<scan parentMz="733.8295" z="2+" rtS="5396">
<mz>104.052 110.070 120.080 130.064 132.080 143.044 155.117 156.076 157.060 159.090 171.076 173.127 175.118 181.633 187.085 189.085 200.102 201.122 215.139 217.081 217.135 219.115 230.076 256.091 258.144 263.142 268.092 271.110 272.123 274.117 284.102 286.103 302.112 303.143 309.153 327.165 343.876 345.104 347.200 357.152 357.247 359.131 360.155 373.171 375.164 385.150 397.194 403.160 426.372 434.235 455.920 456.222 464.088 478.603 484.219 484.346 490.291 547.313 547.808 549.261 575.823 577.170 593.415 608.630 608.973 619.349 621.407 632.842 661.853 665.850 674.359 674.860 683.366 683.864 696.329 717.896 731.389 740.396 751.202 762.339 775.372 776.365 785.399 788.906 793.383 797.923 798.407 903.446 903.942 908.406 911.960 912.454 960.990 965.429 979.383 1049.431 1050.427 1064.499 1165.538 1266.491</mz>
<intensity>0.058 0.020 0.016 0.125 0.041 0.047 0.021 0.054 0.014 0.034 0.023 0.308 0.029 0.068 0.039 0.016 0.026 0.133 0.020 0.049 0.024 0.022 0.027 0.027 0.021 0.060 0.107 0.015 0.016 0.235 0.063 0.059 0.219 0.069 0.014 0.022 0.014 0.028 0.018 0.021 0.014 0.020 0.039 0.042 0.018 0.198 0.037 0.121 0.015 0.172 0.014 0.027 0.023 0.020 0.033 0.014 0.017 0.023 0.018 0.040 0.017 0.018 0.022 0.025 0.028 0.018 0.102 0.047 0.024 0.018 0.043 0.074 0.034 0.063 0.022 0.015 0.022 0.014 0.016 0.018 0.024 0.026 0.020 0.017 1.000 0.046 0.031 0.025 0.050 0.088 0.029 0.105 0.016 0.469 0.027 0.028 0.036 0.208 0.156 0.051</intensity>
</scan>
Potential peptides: {"DWTVGDPFDSTAR": 0.99}
Mods: none | Formula: C64H91N17O23 | Theoretical neutral mass: 1465.6474 Da | Precursor error: -2.0 ppm | Share of listed intensity explained: 61% | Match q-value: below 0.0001 | Neutral mass: 1465.644 Da
Explained peaks: immonium F 120.080, immonium W 159.090, internal ST-H2O 171.076, internal TV-CO 173.127, y1 175.118, internal ST 189.085, internal TV 201.122, internal TVG 258.144, internal VGD 272.123, a2 274.117, b2-H2O 284.102, b2 302.112, y3 347.200, internal DPF 360.155, internal TVGD 373.171, a3 375.164, b3-H2O 385.150, y7^2 397.194, b3 403.160, y4 434.235, b4-H2O 484.219, y5 549.261, y6 696.329, y7-H2O 775.372, y7 793.383, y8 908.406, y9 965.429, y10 1064.499, y11 1165.538

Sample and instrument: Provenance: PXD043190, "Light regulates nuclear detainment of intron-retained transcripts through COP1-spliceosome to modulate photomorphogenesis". The sample was taken from Arabidopsis thaliana. Sample details: genotype: DCS2 overexpression (YFP tag); treatment: immunoprecipitation bait DCS2 (YFP tag). The sample was digested using trypsin. Instrument: Orbitrap Fusion (fragmentation by HCD).